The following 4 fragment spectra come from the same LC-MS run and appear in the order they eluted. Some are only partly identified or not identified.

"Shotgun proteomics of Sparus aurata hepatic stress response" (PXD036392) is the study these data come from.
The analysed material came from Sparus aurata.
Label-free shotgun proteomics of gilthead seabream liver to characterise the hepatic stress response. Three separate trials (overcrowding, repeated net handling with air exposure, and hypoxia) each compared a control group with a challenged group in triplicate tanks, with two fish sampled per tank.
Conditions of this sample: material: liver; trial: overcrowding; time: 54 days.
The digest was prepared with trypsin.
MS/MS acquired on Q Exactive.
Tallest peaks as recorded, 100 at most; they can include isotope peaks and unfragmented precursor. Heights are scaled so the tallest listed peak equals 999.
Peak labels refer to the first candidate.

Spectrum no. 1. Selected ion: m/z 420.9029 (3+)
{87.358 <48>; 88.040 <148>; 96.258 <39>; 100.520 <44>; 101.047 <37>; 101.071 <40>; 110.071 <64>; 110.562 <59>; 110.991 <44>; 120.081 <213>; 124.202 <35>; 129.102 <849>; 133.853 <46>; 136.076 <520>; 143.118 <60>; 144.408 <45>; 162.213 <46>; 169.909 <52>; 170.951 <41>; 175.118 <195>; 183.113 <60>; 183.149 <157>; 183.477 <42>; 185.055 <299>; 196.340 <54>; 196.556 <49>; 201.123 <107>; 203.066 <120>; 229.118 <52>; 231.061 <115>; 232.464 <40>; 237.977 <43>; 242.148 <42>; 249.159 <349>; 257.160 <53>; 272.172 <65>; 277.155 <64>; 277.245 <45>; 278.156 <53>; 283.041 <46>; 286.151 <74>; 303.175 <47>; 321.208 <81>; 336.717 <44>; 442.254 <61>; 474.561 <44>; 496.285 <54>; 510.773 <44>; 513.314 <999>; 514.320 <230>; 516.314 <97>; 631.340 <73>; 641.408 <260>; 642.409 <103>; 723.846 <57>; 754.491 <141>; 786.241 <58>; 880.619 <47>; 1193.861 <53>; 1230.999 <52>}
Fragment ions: a_1+ 88.040, immonium Q 101.071, immonium Y 136.076, y_1+ 175.118, int. DL-CO 201.123, a_2+ 203.066, int. DL 229.118, b_2+ 231.061, int. IQ 242.148, int. LY-CO 249.159, y_4++ 257.160, int. LY 277.155, y_2-NH3+ 286.151, y_2+ 303.175, y_5++ 321.208, y_4-NH3+ 496.285, y_4+ 513.314, y_4+ iso1 514.320, y_5+ 641.408, y_5+ iso1 642.409, y_6+ 754.491
Possible sequences:
#1 DDLYLKPIQR	99%
Formula: C57H93N15O17; Precursor error: -0.4 ppm; Share of listed intensity explained: 53%; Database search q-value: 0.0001; Residues the ladder does not order: L3-Y4, P7-I8

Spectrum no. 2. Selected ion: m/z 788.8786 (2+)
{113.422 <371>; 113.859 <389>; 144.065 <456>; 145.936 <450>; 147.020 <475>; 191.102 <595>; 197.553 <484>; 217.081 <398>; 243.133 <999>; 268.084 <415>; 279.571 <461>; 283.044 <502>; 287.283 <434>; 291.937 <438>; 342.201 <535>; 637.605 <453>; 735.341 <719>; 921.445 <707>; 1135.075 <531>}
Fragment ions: y_2+ 191.102, b_2+ 243.133, b_3+ 342.201
Possible sequences:
#1 LEVVQESVQQMDTA	60%

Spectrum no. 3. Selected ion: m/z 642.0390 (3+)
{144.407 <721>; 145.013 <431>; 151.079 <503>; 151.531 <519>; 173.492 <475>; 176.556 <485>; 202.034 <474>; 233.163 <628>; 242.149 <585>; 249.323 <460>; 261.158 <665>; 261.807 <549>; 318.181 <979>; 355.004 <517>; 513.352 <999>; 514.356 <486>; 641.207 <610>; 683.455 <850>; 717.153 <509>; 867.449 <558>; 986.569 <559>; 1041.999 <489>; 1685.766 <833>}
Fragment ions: a_2+ 233.163, int. GLA 242.149, b_2+ 261.158, b_3+ 318.181, y_4+ 513.352, y_4+ iso1 514.356, y_6+ 683.455
Possible sequences:
#1 LFGLALGPASQDAGLPIRK	60%

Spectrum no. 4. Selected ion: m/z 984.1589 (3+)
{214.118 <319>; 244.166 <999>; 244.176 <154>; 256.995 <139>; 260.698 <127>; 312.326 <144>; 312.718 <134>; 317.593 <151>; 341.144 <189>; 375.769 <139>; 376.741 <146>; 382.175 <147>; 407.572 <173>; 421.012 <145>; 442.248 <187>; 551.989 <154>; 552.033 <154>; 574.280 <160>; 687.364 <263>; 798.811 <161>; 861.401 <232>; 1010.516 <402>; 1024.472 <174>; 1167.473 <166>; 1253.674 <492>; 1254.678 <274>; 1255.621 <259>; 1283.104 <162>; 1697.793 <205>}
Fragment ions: b_2+ 214.118, y_2+ 244.166, int. EPGG 341.144, int. FSF 382.175, y_6+ 574.280, y_7+ 687.364, y_13+ 1253.674, y_13+ iso1 1254.678, b_10+ 1255.621, b_14+ 1697.793
Possible sequences:
#1 NVFSFYLNRNPDTEPGGELLLGGTDPK	60%